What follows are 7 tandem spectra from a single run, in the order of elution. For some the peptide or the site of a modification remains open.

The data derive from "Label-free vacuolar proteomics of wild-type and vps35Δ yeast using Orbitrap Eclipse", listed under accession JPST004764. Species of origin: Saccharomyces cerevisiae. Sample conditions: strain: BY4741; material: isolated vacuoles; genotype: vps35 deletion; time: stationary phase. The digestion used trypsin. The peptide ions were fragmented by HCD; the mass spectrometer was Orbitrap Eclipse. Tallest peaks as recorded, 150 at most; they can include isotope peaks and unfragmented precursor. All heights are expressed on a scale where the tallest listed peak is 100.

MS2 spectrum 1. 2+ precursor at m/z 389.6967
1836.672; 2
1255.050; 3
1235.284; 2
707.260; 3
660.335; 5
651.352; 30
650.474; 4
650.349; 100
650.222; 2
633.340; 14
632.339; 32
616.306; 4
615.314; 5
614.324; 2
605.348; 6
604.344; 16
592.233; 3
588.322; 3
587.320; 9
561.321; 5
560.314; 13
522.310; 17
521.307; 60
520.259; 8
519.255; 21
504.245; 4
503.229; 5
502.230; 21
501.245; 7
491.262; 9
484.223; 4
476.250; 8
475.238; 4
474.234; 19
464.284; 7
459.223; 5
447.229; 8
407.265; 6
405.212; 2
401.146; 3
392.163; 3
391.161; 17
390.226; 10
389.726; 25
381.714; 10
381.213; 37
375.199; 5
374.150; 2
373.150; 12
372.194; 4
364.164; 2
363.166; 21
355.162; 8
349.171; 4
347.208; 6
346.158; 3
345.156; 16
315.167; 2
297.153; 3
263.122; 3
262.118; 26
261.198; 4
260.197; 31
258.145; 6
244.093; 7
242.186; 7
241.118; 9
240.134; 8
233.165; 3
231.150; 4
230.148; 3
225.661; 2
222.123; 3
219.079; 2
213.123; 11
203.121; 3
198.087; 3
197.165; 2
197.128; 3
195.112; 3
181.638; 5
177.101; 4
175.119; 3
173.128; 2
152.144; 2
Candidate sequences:
  AM(+15.99)LASNR, probability 0.90
Marked peaks: 175.119 = y1 | 447.229 = y4 | 560.314 = y5 | 219.079 = b2 | 561.321 = y5 M+1
Probably mixed in: KEGGFLK, charge 2, m/z 389.73; its peaks: 258.145 = b2 | 260.197 = y2 | 315.167 = b3 | 407.265 = y3 | 464.284 = y4 | 519.255 = b5 | 521.307 = y5 | 632.339 = b6 | 650.349 = y6

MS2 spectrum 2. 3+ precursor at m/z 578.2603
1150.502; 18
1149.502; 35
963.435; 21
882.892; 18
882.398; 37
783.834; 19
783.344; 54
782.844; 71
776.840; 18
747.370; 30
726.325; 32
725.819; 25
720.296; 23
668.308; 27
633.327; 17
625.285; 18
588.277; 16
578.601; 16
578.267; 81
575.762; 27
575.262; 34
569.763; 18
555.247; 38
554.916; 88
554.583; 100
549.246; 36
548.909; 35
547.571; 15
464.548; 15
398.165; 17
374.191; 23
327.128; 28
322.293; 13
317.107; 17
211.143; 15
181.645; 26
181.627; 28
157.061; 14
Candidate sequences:
  APNDSVGETDNSENRK, probability 0.90
Marked peaks: 633.327 = y5 | 747.370 = y6 | 374.191 = y6++ | 963.435 = y8 | 1149.502 = y10 | 575.262 = y10++ | 668.308 = y12++ | 725.819 = y13++ | 782.844 = y14++ | 554.583 = y15+++ | 398.165 = b4 | 317.107 = internal-NDS | 327.128 = internal-PND | 554.916 = y15+++ M+1 | 555.247 = y15+++ M+2 | 575.762 = y10++ M+1 | 726.325 = y13++ M+1 | 783.344 = y14++ M+1 | 1150.502 = y10 M+1

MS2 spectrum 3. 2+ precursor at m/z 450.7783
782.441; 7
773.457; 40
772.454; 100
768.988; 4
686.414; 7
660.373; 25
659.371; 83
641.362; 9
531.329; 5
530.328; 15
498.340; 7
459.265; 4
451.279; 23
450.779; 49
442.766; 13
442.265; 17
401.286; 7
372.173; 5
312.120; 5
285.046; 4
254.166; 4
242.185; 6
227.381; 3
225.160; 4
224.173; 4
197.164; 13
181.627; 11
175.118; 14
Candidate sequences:
  KLESKAPK, probability 0.75
  anything else, probability 0.25
Marked peaks: 530.328 = y5 | 659.371 = y6 | 772.454 = y7 | 242.185 = b2 | 641.362 = y6-H2O | 224.173 = b2-H2O | 225.160 = b2-NH3 | 442.265 = p-NH3++ | 450.779 = p++ | 442.766 = p-NH3++ M+1 | 451.279 = p++ M+1 | 531.329 = y5 M+1 | 660.373 = y6 M+1 | 773.457 = y7 M+1

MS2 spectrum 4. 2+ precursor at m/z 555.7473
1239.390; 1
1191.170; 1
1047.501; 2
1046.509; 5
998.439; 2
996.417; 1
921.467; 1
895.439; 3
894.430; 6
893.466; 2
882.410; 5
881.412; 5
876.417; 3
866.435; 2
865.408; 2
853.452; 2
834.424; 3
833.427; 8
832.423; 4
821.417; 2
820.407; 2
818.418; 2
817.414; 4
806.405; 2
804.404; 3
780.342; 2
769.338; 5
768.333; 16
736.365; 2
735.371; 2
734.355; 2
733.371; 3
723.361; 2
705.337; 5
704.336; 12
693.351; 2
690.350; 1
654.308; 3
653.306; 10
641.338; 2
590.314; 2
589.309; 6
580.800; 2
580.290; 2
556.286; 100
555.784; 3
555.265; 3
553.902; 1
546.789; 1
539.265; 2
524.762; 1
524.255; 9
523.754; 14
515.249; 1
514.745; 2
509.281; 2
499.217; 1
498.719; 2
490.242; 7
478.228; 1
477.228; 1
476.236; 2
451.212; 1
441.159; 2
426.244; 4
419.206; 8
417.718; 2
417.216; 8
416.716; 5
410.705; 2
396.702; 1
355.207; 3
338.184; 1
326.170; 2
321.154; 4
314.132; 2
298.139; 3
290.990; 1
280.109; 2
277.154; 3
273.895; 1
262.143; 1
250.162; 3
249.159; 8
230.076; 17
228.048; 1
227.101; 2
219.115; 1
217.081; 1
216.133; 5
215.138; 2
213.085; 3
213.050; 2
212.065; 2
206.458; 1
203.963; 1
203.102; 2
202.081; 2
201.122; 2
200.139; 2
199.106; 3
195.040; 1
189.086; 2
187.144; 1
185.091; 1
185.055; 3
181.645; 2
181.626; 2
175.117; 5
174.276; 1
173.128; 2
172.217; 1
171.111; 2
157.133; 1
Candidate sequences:
  DNIDYAPM(+15.99)R, probability 0.99
Marked peaks: 175.117 = y1 | 419.206 = y3 | 490.242 = y4 | 653.306 = y5 | 768.333 = y6 | 881.412 = y7 | 230.076 = b2 | 355.207 = y3-CH4SO | 426.244 = y4-CH4SO | 589.309 = y5-CH4SO | 704.336 = y6-CH4SO | 817.414 = y7-CH4SO | 212.065 = b2-H2O | 213.050 = b2-NH3 | 441.159 = b4-NH3 | 202.081 = a2 | 590.314 = y5-CH4SO M+1 | 654.308 = y5 M+1 | 705.337 = y6-CH4SO M+1 | 769.338 = y6 M+1 | 818.418 = y7-CH4SO M+1 | 882.410 = y7 M+1

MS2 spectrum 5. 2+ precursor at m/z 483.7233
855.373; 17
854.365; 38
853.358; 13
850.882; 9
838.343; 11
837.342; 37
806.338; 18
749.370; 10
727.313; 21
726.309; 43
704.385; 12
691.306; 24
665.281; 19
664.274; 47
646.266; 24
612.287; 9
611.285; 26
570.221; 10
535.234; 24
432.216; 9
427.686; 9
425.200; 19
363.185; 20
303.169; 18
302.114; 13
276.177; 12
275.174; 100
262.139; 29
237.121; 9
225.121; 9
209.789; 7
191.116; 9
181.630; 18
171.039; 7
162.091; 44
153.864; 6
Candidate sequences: no confident match

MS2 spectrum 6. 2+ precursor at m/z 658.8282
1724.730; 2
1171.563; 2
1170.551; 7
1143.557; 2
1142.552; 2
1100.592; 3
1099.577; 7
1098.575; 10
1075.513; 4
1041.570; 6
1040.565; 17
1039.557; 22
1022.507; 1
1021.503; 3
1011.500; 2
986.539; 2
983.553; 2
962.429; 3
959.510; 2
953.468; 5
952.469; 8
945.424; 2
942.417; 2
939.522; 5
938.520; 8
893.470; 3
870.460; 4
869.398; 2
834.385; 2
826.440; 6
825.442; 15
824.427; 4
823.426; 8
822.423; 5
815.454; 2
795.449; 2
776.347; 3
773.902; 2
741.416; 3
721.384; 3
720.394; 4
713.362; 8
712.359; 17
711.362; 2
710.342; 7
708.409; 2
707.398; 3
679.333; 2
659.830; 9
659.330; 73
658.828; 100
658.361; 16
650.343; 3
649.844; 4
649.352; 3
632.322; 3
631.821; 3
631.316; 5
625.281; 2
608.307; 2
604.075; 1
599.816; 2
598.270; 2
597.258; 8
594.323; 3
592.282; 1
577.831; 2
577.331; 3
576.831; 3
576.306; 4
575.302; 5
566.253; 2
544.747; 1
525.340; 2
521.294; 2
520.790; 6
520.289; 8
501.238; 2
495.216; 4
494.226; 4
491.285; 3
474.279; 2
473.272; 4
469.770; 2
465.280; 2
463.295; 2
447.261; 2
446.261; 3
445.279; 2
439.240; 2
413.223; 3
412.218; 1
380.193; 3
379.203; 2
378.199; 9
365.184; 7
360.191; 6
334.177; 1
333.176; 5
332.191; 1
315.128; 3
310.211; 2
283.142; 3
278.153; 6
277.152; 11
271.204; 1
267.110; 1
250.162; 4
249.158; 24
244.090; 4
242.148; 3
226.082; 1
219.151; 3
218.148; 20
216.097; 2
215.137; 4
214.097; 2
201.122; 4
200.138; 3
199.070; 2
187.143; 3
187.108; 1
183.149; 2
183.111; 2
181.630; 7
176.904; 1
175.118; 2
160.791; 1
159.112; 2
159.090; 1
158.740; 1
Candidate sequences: no peptide assigned
A peptide near this m/z would explain some peaks: YLTLLHEIDAK, charge 2, m/z 658.36; its peaks: 218.148 = y2 | 277.152 = b2 | 333.176 = y3 | 378.199 = b3 | 446.261 = y4 | 491.285 = b4 | 575.302 = y5 | 712.359 = y6 | 825.442 = y7 | 983.553 = b8

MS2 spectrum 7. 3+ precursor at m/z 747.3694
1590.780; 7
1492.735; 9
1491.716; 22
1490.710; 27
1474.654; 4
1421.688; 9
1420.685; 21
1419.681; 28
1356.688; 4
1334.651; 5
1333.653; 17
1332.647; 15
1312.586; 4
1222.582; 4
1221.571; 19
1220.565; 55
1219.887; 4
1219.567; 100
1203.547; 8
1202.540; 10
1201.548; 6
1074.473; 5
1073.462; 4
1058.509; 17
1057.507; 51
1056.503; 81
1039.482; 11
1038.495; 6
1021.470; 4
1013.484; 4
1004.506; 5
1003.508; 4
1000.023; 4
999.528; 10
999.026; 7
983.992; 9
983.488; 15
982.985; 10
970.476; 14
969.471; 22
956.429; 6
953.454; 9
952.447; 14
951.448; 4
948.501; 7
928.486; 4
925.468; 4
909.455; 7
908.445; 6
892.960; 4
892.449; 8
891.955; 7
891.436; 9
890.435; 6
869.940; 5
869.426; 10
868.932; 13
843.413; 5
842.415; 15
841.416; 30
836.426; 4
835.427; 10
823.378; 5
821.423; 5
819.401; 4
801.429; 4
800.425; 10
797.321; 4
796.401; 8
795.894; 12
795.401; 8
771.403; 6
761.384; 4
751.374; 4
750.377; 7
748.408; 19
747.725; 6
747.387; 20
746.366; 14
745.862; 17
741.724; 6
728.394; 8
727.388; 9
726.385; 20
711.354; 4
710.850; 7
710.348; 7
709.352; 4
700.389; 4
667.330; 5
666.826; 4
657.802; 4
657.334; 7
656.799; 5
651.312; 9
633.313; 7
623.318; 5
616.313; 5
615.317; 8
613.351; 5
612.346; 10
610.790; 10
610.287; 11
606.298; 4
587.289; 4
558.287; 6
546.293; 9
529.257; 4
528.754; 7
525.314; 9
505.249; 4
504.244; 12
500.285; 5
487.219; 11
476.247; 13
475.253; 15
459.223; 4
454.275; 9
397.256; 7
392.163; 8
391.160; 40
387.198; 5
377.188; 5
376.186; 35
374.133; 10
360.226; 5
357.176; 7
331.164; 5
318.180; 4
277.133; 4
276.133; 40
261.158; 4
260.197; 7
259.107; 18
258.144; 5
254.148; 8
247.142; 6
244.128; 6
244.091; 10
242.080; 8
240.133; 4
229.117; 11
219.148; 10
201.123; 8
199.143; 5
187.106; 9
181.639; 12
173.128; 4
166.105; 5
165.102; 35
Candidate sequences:
  FQDLFVASIYSQDNSAGHIK, probability 0.99
Marked peaks: 260.197 = y2 | 397.256 = y3 | 454.275 = y4 | 525.314 = y5 | 612.346 = y6 | 726.385 = y7 | 841.416 = y8 | 969.471 = y9 | 1056.503 = y10 | 528.754 = y10++ | 1219.567 = y11 | 610.287 = y11++ | 1332.647 = y12 | 666.826 = y12++ | 1419.681 = y13 | 710.348 = y13++ | 1490.710 = y14 | 795.401 = y15++ | 868.932 = y16++ | 925.468 = y17++ | 982.985 = y18++ | 276.133 = b2 | 391.160 = b3 | 504.244 = b4 | 651.312 = b5 | 750.377 = b6 | 821.423 = b7 | 908.445 = b8 | 709.352 = y7-NH3 | 951.448 = y9-H2O | 952.447 = y9-NH3 | 1038.495 = y10-H2O | 1039.482 = y10-NH3 | 1201.548 = y11-H2O | 1202.540 = y11-NH3 | 259.107 = b2-NH3 | 374.133 = b3-NH3 | 487.219 = b4-NH3 | 890.435 = b8-H2O | 1003.508 = b9-H2O | 1004.506 = b9-NH3 | 476.247 = a4 | 623.318 = a5 | 173.128 = internal-SI-CO | 201.123 = internal-SI | 219.148 = internal-FV-CO | 229.117 = internal-DL | 240.133 = internal-VAS-H2O | 244.091 = internal-QD | 247.142 = internal-FV | 258.144 = internal-VAS | 261.158 = internal-LF | 318.180 = internal-FVA | 357.176 = internal-QDL | 360.226 = internal-LFV | 376.186 = internal-DLF | 475.253 = internal-DLFV | 377.188 = internal-DLF M+1 | 392.163 = b3 M+1 | 505.249 = b4 M+1 | 529.257 = y10++ M+1 | 610.790 = y11++ M+1 | 613.351 = y6 M+1 | 667.330 = y12++ M+1 | 710.850 = y13++ M+1 | 711.354 = y13++ M+2 | 727.388 = y7 M+1 | 728.394 = y7 M+2 | 751.374 = b6 M+1 | 842.415 = y8 M+1 | 843.413 = y8 M+2 | 909.455 = b8 M+1 | 953.454 = y9-NH3 M+1 | 970.476 = y9 M+1 | 983.488 = y18++ M+1 | 983.992 = y18++ M+2 | 1057.507 = y10 M+1 | 1058.509 = y10 M+2 | 1203.547 = y11-NH3 M+1 | 1220.565 = y11 M+1 | 1221.571 = y11 M+2 | 1222.582 = y11 M+3 | 1333.653 = y12 M+1 | 1334.651 = y12 M+2 | 1420.685 = y13 M+1 | 1421.688 = y13 M+2 | 1491.716 = y14 M+1